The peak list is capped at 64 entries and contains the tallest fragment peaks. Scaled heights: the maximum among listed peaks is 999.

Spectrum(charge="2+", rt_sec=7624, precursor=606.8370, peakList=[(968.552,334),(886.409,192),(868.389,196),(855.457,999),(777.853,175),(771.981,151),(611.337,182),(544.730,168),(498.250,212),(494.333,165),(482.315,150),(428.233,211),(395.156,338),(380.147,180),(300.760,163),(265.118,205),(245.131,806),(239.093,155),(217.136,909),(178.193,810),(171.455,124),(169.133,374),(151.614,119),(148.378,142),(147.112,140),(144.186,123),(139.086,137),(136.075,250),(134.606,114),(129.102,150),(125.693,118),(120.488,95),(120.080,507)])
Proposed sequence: LMLPFITSYK, very high, 99%
Formula: C59H93N11O14S
Theoretical neutral mass: 1211.6624 Da
Error: -2.4 ppm
Bond coverage: 5 of 9
Organism: Homo sapiens
Specificity: one end was not made by the enzyme
Peak labels: 120.080: immonium F, 129.102: y1-18, 136.075: immonium Y, 147.112: y1, 217.136: a2, 245.131: b2, 428.233: y7^2, 498.250: y4, 611.337: y5, 855.457: y7

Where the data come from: Taxon: Homo sapiens. RPE pellets freeze/thawed, differential centrifugation to organelle-enriched fraction; surfactant cocktail extraction, precipitation, on-pellet tryptic digestion; nano-LC (65 cm C18, 180 min) Orbitrap Fusion Lumos DDA, HCD, 240k MS1 (IonStar label-free). Conditions of this sample: material: retinal pigment epithelium, organelle-enriched fraction; clinical group: no AMD (Minnesota Grading System stage 1). Proteins were proteolysed with trypsin. Instrument of acquisition: Orbitrap Fusion Lumos.